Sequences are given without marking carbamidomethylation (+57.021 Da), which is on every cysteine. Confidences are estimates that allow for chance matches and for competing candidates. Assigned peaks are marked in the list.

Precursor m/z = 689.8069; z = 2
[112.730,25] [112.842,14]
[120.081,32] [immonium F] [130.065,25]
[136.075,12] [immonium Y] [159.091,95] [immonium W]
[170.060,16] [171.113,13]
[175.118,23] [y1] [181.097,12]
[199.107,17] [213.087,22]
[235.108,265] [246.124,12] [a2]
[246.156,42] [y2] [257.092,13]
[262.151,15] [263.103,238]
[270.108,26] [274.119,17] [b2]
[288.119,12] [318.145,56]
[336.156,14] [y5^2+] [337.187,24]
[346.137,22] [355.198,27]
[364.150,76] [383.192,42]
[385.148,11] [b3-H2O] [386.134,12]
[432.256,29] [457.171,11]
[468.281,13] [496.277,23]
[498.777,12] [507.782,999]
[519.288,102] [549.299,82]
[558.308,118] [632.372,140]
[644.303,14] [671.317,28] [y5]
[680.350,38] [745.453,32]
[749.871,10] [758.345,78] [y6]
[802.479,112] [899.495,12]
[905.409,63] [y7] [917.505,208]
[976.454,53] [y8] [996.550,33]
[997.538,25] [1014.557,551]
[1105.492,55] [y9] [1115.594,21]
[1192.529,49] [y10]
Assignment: WSEAFSYFDAR (confidence 90%)
Mods: none | Calculated mass: 1377.5990 Da | Precursor error: +0.2 ppm | Explained intensity: 14% | Neutral mass: 1377.599 Da

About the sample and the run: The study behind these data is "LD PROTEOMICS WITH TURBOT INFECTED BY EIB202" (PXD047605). The sample was obtained from Scophthalmus maximus. The sample: material: liver lipid droplets; time: 48 hours post-injection; treatment: PBS injection (control). Enzyme used for proteolysis: trypsin. Data were collected with HCD fragmentation on Q Exactive HF.